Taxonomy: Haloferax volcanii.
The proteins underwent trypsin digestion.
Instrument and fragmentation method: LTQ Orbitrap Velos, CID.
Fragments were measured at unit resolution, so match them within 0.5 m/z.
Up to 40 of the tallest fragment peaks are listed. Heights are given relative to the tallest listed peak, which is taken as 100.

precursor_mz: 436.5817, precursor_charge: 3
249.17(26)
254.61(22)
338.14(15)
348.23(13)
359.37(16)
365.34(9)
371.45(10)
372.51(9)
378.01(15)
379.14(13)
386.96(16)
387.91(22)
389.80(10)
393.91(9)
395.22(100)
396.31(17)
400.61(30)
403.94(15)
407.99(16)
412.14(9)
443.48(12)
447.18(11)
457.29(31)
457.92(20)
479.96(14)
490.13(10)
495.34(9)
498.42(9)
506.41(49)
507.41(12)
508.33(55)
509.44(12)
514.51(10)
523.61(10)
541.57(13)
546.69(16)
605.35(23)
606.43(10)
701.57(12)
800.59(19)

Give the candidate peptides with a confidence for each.
TDKLSVGVLGYR [confident, 99%]

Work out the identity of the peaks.
| m/z | ion |
|---|---|
| 338.14 | y2 |
| 395.22 | y3 |
| 396.31 | y3 13C |
| 400.61 | b8^2 |
| 457.29 | b9^2 |
| 508.33 | y4 |
| 509.44 | y4 13C |
| 546.69 | y10^2 |
| 701.57 | b7 |
| 800.59 | b8 |

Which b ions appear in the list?
b7, b8 and b9.